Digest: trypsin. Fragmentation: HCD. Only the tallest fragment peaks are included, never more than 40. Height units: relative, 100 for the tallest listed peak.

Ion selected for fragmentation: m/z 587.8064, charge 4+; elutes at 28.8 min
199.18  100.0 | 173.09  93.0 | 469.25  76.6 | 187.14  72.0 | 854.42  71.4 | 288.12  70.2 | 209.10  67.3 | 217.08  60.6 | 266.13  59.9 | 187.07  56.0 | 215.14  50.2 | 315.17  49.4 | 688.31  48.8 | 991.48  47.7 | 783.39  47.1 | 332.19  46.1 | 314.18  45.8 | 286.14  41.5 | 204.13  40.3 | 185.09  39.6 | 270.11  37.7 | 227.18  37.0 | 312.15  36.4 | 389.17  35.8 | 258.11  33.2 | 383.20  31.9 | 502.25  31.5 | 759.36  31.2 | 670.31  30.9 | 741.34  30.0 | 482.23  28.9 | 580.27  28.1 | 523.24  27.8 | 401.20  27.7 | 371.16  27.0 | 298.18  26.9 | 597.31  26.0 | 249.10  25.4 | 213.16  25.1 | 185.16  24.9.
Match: TADTLADAVLITTAHAWQHQGK
Confidence in the match: 0.99
Mods: none | Theoretical neutral mass: 2347.1921 Da | Precursor error: +1.9 ppm | Neutral mass: 2347.196 Da | Stretches of unproven order: T1-A2, A6-D7, V9-A14, G21-K22
Peaks accounted for: 204.13: y(2), 332.19: y(3), 469.25: y(4), 597.31: y(5), 783.39: y(6), 854.42: y(7), 991.48: y(8), 173.09: b(2), 288.12: b(3), 389.17: b(4), 502.25: b(5), 688.31: b(7), 759.36: b(8), 314.18: y(3)-H2O, 315.17: y(3)-NH3, 270.11: b(3)-H2O, 371.16: b(4)-H2O, 670.31: b(7)-H2O, 741.34: b(8)-H2O, 185.16: int. VL-CO, 187.07: int. AD, 187.14: int. TL-CO, 199.18: int. LI-CO, 209.10: int. AH, 213.16: int. VL, 215.14: int. TL, 217.08: int. DT, 227.18: int. LI, 258.11: int. ADA, 266.13: int. QH, 286.14: int. DAV, 401.20: int. ADTL, 523.24: int. HAWQ